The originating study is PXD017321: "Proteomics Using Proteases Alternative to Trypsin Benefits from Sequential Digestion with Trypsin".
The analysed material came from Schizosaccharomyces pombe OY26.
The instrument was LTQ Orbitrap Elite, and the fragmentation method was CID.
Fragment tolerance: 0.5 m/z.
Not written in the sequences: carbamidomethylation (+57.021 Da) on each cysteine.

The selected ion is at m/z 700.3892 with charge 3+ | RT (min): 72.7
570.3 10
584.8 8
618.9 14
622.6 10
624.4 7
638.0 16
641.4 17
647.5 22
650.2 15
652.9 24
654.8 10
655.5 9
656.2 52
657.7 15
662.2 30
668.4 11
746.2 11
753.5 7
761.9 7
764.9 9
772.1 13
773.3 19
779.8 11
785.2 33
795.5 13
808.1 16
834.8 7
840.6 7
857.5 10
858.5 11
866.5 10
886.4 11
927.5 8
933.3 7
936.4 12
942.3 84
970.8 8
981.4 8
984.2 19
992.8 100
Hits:
#1 DAAKAILKNDVGIKCATITP - 90%
Calculated mass: 2098.1456 Da; Mass error: +0.1 ppm; Share of listed intensity explained: 31%; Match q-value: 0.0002; From protein: Probable isocitrate dehydrogenase [NADP], mitochondrial (idp1, O14254); Residues: 90-109; Residues whose order the peaks leave open: D1-K4, A5-A16, T17-I18, T19-P20
Ions assigned: 570.3 b6 or b11(2+), 834.8 b16(2+), 857.5 y16(2+), 933.3 b18-18(2+), 942.3 b18(2+), 992.8 y19(2+) or b19(2+)